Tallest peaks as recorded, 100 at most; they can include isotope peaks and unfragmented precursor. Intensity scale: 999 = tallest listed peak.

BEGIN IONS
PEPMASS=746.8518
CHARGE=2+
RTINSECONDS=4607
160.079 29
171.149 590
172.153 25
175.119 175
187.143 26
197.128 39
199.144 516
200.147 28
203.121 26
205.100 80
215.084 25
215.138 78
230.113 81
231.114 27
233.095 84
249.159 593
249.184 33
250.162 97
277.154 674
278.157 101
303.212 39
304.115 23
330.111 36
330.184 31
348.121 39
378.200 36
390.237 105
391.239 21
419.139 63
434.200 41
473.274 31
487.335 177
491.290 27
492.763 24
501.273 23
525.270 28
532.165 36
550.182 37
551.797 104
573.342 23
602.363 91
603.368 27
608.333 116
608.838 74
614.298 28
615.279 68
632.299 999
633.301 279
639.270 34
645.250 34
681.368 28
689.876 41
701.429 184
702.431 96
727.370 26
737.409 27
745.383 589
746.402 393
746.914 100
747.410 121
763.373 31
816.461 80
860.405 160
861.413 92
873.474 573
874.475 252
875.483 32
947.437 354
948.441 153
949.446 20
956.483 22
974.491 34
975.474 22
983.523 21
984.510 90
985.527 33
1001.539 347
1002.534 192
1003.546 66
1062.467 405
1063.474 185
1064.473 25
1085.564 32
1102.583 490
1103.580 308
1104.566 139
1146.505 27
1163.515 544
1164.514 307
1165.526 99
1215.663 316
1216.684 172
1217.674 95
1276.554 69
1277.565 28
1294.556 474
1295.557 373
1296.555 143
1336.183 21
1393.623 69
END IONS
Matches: {"VVMTDSDLPTGSDR": "confident, 99%"}
Chemical formula: C60H101N17O25S
Theoretical neutral mass: 1491.6875 Da
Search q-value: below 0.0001
Source protein: 3-deoxy-manno-octulosonate cytidylyltransferase (kdsB, Q6MPP1)
Location: 66-79
Neutral mass: 1491.689 Da
Annotated peaks:
  171.149 a2
  172.153 a2 M+1
  175.119 y1
  199.144 b2
  200.147 b2 M+1
  203.121 int(VM-CO)
  205.100 int(MT-CO)
  215.084 int(MT-H2O)
  231.114 int(VM)
  233.095 int(MT)
  304.115 int(TDS)
  330.111 int(MTD-H2O)
  330.184 b3
  348.121 int(MTD)
  419.139 int(TDSD)
  434.200 y4
  615.279 b6-H2O
  632.299 y6
  633.301 y6 M+1
  639.270 y12-NH3^2+
  727.370 y7-H2O
  860.405 y8
  861.413 y8 M+1
  947.437 y9
  948.441 y9 M+1
  949.446 y9 M+2
  1062.467 y10
  1063.474 y10 M+1
  1064.473 y10 M+2
  1163.515 y11
  1164.514 y11 M+1
  1165.526 y11 M+2
  1276.554 y12-H2O
  1277.565 y12-H2O M+1
  1294.556 y12
  1295.557 y12 M+1
  1296.555 y12 M+2
  1393.623 y13

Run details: Recorded for this sample: organism: Bdellovibrio bacteriovorus; material: cells; extract: whole cell extract; method: Q Exactive, HCD, 120 min gradient. The protease used was trypsin. Peptide fragmentation: HCD.